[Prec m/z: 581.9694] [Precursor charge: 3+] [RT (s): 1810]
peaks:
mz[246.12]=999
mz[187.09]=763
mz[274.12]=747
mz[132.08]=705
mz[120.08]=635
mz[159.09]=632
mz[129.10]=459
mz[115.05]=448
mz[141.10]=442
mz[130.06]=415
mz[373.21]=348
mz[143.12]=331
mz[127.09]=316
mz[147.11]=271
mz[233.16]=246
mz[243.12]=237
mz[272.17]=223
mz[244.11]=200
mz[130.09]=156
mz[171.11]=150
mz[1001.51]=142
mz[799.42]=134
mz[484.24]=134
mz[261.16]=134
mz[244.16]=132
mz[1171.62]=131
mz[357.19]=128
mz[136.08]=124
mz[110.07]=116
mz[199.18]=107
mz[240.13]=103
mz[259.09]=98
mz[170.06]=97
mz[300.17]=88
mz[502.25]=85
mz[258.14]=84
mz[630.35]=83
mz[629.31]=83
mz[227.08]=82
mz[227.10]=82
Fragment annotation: {"y(1) +K": 147.11, "y(3) +PE": 373.21, "y(4) +E": 502.25, "y(5) +K": 630.35, "y(8) +EEL": 1001.51, "y(10) +GI": 1171.62, "b(2) +SW": 274.12, "y(1)-H2O": 129.10, "y(1)-NH3": 130.09, "y(2)-H2O": 258.14, "y(4)-H2O": 484.24, "y(4)-NH3 2+": 243.12, "a(2)": 246.12, "int LWG": 357.19, "immonium W": 159.09}
Possible peptides: {"SWLWGIEELKEPEK": "confident"}
Elemental formula: C82H122N18O24
Intensity explained: 43%
Protein's organism: Equus caballus
Specificity: one end was not made by the enzyme
Stretches of unproven order: S1-W2, L3-W4, G5-I6, E7-L9, P12-E13

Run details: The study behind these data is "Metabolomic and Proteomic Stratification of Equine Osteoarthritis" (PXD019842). Sampled organism(s): Equus caballus. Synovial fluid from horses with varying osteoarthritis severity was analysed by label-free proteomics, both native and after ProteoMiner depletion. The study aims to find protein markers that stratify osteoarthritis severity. Recorded for this sample: material: synovial fluid; extract: ProteoMiner depleted. Digestion was done with trypsin. Instrument used: Q Exactive.